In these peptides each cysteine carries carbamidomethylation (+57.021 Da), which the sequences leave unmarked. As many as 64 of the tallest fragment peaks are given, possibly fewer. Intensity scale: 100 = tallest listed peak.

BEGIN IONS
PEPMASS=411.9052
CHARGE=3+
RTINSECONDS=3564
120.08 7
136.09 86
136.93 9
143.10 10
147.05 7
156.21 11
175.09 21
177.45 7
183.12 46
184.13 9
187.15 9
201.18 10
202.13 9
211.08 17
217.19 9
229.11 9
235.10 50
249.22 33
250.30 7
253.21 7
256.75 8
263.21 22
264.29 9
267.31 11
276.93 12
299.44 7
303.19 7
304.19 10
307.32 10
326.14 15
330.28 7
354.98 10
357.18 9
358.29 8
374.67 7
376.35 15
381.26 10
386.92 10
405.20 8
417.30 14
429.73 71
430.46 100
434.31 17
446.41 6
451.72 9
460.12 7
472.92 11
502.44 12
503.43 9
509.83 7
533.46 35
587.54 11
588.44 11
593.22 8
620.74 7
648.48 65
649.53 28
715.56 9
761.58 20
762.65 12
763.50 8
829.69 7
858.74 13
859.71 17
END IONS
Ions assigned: 303.19 y2, 434.31 y3, 533.46 y4, 267.31 y4^2, 648.48 y5, 761.58 y6, 381.26 y6^2, 858.74 y7, 429.73 y7^2, 263.21 b2, 376.35 b3, 417.30 y3-NH3, 136.09 imm Y, 649.53 y5 M+1, 762.65 y6 M+1
Candidates, best first:
1. VYIPLDVMRK 99%
Mods: none
Theoretical neutral mass: 1232.6951 Da
Precursor error: -1.1 ppm
Matched intensity: 39%
Bond coverage: 7 of 9
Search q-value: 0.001

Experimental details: The sample derives from Methylorubrum extorquens PA1. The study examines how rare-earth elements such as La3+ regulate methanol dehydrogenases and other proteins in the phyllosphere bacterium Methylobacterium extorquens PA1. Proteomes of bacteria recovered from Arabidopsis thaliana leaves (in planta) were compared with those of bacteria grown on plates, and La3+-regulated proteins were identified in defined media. The proteins had been digested by trypsin. Instrument: Orbitrap Fusion, HCD. Fragment m/z values are accurate only to about 0.5.